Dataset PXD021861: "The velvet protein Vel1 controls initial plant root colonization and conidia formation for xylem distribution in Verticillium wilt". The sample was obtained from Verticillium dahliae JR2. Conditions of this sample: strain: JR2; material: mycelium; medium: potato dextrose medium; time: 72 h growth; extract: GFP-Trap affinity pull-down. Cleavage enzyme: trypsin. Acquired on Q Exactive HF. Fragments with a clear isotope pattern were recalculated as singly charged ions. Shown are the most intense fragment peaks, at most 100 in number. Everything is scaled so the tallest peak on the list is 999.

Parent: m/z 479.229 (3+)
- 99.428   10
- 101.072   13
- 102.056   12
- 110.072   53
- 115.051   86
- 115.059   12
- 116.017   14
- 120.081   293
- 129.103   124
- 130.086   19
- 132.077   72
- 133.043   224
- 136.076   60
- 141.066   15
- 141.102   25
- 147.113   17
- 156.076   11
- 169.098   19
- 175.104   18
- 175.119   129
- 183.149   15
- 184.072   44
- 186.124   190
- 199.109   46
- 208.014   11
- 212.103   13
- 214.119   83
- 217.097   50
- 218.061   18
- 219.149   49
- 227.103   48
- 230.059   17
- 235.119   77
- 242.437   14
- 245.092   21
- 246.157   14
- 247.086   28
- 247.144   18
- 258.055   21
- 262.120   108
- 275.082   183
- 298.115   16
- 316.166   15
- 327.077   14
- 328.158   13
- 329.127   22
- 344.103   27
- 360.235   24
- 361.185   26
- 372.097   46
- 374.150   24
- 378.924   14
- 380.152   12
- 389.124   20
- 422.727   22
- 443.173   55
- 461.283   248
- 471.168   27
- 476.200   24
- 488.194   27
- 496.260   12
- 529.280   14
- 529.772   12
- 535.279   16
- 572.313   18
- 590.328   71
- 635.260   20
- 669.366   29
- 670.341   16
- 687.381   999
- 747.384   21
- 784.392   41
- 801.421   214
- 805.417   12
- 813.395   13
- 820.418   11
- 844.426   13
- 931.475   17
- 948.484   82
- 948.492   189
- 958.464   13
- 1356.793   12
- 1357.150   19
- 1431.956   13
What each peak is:
- y1 +R, 175.119
- y3 +GK, 360.235
- y4 +T, 461.283
- y5 +E, 590.328
- y6 +P, 687.381
- y7 +N, 801.421
- y8 +F, 948.492
- b2 +GG, 115.051
- b3 +C(cam), 275.082
- b4 +N, 389.124
- b5 +V, 488.194
- b6 +F, 635.260
- y5-H2O, 572.313
- y6-H2O, 669.366
- y7-NH3, 784.392
- y8-NH3, 931.475
- b4-NH3, 372.097
- b5-NH3, 471.168
- a3, 247.086
- internal-GK, 186.124
- internal-PE-CO, 199.109
- internal-NP, 212.103
- internal-NV, 214.119
- internal-GC(cam), 218.061
- internal-VF-CO, 219.149
- internal-PE, 227.103
- internal-VF, 247.144
- internal-FN, 262.120
- internal-NVF, 361.185
- internal-C(cam)NV, 374.150
- Imm-E, 102.056
- Imm-F, 120.081
- Imm-C(cam), 133.043
Plausible peptides: {"GGC(cam)NVFNPETGKR": 0.99}
PTMs: carbamidomethylation on C3 | Bonds covered: 10 of 12 | Protein: Cysteine dioxygenase (BJF96_g10253, A0A2J8BNT8) | Taxon: Verticillium dahliae | Order taken from the database: G11-K12